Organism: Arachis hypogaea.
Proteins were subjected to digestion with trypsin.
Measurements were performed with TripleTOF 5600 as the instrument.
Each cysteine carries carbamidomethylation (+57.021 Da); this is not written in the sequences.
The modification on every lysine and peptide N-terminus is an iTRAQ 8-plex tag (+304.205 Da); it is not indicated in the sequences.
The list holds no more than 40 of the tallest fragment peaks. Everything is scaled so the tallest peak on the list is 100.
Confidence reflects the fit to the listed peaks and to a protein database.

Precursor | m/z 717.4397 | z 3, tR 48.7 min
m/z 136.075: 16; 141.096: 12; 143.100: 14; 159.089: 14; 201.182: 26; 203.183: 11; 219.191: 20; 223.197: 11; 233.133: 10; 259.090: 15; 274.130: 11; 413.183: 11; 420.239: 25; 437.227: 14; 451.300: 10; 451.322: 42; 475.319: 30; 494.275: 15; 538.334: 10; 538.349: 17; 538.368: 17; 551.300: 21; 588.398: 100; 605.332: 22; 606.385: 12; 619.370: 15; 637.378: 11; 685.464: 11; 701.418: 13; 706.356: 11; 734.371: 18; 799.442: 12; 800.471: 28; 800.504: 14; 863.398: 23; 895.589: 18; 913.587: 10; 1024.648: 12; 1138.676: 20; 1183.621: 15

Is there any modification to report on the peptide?
No modifications to list.

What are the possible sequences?
GLLPPLENVIVYSK
P(correct): 99%
Alternatives: none found

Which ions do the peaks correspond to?
| m/z | ion |
|---|---|
| 136.075 | immonium Y |
| 451.322 | y1 |
| 475.319 | b2 |
| 538.349 | y2 |
| 588.398 | b3 |
| 619.370 | y8-H2O^2 |
| 685.464 | b4 |
| 701.418 | y3 |
| 800.471 | y4 |
| 895.589 | b6 |
| 1024.648 | b7 |
| 1138.676 | b8 |

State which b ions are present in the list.
b2, b3, b4, b6, b7 and b8.

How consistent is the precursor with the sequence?
The m/z should be 717.4397 in theory, so the error is 0.0 ppm.

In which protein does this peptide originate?
Isochorismatase-like domain-containing protein (Ahy_B03g062848, A0A444ZVX6), residues 179 to 192 (not unique: other genes encoding it, 1).

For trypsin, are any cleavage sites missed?
It has none.